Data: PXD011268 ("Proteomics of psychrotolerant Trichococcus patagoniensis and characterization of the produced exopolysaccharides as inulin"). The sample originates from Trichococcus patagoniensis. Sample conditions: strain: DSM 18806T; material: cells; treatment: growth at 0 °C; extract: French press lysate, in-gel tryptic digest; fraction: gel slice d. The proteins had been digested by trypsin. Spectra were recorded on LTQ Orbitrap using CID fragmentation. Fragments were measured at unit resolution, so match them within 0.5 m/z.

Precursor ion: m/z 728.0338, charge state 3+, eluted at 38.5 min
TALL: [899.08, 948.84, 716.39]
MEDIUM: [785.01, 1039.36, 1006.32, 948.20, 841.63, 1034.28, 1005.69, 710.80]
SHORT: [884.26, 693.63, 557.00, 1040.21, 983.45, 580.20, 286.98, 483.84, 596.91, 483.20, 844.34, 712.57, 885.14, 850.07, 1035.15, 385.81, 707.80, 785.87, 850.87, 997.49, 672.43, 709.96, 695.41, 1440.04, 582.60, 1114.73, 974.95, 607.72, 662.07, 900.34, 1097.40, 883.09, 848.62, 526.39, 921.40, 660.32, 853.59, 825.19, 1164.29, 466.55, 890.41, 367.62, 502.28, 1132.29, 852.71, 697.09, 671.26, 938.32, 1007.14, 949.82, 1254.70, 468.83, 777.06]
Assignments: 286.98 [b3], 483.20 [b5-H2O], 526.39 [y10++], 580.20 [y6], 695.41 [y7], 785.01 [y14++], 841.63 [y15++], 899.08 [y16++], 921.40 [y9-NH3], 938.32 [y9], 948.84 [y17++], 1006.32 [y18++], 1034.28 [y19++]
What it could be:
1. NGDVDIQYILLNEDGPAHAK [99%]
Modifications: none | Elemental formula: C95H148N26O33 | Precursor error: +4.3 ppm | Cleavages seen: 10 of 19 | From protein: Ribonuclease 3 (rnc, A0A2T5IAF0) | Position in protein: 172-191 | Taxon: Trichococcus patagoniensis | Measured neutral mass: 2181.080 Da | Order not shown by the fragments: Q7-L10, N12-E13, G15-K20